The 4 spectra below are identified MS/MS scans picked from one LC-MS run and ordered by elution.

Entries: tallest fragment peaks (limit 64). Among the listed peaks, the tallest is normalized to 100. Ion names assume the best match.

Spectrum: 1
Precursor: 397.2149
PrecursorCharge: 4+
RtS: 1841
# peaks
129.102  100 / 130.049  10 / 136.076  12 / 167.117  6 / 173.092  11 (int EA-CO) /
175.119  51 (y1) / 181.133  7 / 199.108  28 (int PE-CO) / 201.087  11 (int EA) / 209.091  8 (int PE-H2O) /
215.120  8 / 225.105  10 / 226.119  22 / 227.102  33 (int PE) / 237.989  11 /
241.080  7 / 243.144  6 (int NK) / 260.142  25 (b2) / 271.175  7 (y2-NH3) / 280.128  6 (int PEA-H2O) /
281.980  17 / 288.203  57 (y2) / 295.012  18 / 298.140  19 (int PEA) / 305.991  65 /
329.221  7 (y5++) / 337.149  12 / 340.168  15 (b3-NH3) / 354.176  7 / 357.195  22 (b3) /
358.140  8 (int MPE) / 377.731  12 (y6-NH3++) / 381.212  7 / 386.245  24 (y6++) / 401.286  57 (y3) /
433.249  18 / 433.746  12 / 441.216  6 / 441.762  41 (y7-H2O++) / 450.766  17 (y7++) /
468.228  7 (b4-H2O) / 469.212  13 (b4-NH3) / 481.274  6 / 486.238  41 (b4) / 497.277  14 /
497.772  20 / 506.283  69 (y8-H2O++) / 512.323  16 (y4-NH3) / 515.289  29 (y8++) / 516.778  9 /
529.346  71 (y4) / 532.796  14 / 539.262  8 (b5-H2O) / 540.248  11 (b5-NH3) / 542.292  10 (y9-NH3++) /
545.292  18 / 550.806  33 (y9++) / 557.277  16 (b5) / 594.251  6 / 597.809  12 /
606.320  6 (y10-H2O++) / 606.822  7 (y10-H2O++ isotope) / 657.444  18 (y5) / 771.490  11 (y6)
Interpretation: KMPEAEENKQIIR [very strong]
Mods: none
Backbone bonds with an ion: 11 of 12
Observed mass: 1584.830 Da

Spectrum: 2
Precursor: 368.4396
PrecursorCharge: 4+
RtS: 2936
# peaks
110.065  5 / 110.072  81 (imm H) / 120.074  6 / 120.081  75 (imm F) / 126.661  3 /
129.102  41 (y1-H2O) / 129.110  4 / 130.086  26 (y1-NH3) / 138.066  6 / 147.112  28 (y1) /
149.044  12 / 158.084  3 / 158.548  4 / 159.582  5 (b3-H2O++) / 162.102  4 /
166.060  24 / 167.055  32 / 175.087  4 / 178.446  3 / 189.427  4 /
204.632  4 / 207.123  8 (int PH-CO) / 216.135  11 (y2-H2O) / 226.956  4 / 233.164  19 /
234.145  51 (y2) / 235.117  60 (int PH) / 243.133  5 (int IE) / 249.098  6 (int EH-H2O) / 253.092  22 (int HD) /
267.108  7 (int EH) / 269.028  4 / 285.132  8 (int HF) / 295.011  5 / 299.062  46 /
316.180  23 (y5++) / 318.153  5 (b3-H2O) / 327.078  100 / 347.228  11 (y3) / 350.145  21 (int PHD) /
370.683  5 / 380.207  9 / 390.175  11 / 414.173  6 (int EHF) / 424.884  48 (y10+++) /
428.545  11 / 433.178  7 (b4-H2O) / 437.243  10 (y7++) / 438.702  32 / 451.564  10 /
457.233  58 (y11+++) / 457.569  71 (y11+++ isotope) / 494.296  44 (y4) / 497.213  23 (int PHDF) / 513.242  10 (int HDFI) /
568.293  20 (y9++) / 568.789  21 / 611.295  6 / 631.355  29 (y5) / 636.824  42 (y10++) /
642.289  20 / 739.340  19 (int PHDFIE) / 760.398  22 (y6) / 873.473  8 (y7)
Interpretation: TPHDFIEHFLSK [very strong]
Mods: none
Backbone bonds with an ion: 10 of 11
Observed mass: 1469.729 Da

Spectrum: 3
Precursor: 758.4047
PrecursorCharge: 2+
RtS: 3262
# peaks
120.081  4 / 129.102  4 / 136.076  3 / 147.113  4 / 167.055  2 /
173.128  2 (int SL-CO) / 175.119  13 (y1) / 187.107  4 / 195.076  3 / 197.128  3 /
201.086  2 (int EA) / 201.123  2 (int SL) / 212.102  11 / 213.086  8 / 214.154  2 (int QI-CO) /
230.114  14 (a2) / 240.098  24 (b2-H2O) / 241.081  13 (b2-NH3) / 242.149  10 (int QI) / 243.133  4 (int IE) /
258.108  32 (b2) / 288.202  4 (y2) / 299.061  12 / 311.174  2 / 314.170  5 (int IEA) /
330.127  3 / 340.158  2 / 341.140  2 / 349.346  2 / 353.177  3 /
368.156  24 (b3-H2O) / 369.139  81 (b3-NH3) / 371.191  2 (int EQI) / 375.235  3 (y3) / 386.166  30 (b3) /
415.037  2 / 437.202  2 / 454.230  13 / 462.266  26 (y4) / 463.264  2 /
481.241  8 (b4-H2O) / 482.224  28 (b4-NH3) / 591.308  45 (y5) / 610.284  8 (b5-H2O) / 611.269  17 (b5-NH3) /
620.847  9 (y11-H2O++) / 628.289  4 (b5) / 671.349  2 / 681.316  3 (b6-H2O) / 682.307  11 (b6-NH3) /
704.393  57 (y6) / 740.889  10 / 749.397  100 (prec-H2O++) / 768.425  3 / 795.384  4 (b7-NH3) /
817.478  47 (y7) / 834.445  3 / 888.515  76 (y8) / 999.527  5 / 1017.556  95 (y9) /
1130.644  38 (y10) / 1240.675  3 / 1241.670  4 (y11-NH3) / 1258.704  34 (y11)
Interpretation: QEQIEALLESSLR [very strong]
Mods: none
Backbone bonds with an ion: 11 of 12
Observed mass: 1514.795 Da

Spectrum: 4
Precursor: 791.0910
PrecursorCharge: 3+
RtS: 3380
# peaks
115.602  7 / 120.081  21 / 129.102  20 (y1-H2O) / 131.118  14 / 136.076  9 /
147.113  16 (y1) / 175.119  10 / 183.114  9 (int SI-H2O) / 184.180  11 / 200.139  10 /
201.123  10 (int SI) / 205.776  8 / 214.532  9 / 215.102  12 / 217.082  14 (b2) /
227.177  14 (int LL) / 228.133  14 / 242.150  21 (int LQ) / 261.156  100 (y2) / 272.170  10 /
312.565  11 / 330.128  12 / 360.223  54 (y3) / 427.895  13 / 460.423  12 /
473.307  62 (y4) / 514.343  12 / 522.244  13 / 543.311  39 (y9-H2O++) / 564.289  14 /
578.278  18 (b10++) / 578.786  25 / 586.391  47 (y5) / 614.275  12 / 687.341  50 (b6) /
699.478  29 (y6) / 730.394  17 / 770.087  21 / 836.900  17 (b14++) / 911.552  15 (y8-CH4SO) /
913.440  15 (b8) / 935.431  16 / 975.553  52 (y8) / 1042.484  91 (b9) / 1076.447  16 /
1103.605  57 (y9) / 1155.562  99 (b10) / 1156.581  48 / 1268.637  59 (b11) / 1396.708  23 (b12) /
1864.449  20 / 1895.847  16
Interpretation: TDNSIRPEELLQM[Oxidation]ELLLVNK [very strong]
Mods: oxidation on M13
Backbone bonds with an ion: 13 of 19
Observed mass: 2370.251 Da

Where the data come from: This one is from Homo sapiens. Which fragmentation method? HCD.